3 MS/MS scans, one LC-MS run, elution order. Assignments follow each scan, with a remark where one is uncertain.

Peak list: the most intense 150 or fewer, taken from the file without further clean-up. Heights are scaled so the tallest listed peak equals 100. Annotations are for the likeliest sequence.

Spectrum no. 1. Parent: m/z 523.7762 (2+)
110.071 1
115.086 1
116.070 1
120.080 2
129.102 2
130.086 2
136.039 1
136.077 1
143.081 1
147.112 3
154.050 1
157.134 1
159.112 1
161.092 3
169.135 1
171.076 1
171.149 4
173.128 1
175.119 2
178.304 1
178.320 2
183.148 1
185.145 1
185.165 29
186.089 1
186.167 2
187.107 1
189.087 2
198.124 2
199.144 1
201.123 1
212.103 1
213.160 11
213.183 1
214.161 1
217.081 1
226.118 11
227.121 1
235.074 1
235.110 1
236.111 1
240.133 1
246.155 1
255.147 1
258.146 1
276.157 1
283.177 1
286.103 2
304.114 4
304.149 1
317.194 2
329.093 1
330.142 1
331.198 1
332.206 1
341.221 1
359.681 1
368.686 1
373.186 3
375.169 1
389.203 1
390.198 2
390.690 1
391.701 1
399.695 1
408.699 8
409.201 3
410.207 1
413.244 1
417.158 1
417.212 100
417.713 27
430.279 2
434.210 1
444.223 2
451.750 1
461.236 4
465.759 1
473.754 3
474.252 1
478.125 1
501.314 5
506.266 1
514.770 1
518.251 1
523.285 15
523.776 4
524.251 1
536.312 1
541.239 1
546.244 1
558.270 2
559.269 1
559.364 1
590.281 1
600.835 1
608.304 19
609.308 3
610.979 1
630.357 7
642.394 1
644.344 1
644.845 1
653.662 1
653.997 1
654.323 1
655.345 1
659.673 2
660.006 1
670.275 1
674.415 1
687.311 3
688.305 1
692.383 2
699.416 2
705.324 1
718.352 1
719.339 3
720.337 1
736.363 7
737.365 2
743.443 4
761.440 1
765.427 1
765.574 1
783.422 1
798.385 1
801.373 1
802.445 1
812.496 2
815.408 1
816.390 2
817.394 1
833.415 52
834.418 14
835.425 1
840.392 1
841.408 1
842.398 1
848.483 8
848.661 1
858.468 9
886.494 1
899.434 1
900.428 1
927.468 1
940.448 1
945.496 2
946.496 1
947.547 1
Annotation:
a(2)	161.092
b(2)-H2O	171.076
y(1)	175.119
b(2)	189.087
y(2)	246.155
b(3)-H2O	286.103
b(3)	304.114
y(3)	317.194
y(4)	430.279
y(5)	501.314
precursor-H2O(2+)	514.770
precursor(2+)	523.776
b(5)	546.244
y(6)	630.357
y(7)	743.443
y(8)	858.468
y(9)	945.496
y(9) 13C	946.496
Likeliest peptide: TSDLEALAAR
Probability: 90%
Modifications: none
Matched intensity: 11%
Bonds covered: 9 of 9
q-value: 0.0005

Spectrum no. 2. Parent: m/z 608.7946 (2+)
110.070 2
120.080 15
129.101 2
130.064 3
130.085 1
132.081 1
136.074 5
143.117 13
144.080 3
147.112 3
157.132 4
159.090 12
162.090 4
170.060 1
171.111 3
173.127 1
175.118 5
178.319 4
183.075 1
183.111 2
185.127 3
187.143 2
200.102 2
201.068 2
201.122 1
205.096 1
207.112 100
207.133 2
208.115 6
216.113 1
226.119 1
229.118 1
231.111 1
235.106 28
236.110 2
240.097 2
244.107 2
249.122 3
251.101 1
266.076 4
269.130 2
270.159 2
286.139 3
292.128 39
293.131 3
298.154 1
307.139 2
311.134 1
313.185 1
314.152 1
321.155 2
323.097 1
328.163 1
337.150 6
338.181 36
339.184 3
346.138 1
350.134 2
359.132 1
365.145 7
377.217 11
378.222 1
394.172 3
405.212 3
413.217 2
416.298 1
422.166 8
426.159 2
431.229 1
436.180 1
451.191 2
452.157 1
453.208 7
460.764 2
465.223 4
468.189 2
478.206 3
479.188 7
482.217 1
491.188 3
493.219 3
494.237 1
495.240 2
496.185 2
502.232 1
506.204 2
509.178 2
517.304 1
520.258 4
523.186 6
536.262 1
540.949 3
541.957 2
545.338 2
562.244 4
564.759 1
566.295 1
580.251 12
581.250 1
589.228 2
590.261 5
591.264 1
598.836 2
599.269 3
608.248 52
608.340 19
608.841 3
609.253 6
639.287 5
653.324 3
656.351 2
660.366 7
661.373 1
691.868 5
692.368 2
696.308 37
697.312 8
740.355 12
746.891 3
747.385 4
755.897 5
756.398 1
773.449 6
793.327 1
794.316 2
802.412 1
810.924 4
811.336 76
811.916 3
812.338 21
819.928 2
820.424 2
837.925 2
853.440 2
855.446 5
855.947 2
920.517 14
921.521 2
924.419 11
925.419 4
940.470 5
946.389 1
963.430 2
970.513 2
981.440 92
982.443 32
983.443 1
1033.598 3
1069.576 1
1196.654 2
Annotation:
immonium F	120.080
immonium Y	136.074
y(1)	175.118
a(2)	249.122
b(3)-H2O	346.138
y(3)-NH3	436.180
y(3)	453.208
y(4)	566.295
y(5)	653.324
y(6)	740.355
y(7)	853.440
y(8)	940.470
Likeliest peptide: EFSISSLYDR
Probability: 55%
Runners-up: EFSISSLDYR (30%)

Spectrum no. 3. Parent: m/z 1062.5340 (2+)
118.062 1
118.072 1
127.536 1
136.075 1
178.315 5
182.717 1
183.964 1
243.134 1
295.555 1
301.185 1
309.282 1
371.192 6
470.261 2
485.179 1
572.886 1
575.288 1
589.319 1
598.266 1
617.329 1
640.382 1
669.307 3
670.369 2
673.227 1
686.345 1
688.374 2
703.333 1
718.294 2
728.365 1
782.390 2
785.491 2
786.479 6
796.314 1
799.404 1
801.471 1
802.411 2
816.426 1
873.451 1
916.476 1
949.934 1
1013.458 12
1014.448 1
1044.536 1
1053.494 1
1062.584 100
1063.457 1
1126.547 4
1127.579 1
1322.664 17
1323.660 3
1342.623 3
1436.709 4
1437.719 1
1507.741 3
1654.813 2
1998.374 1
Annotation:
immonium Y	136.075
b(2)	243.134
b(3)	371.192
b(4)	470.261
b(5)	617.329
b(6)	688.374
b(7)	802.411
y(9)	1013.458
y(10)	1126.547
y(12)	1322.664
y(12) 13C	1323.660
y(13)	1436.709
y(13) 13C	1437.719
y(14)	1507.741
y(15)	1654.813
Likeliest peptide: LEQVFANPVLPDEGAYYAK
Probability: 90%
Modifications: none
Matched intensity: 28%
Bonds covered: 8 of 18
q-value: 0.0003

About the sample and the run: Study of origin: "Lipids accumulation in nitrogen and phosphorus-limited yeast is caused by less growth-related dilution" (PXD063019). The study covers Yarrowia lipolytica and Rhodotorula toruloides. Conditions of this sample: strain: IFO0880; material: cells; method: label-free data-dependent acquisition, Orbitrap Fusion Lumos. Protein digestion was performed with trypsin. Spectra were acquired by HCD fragmentation.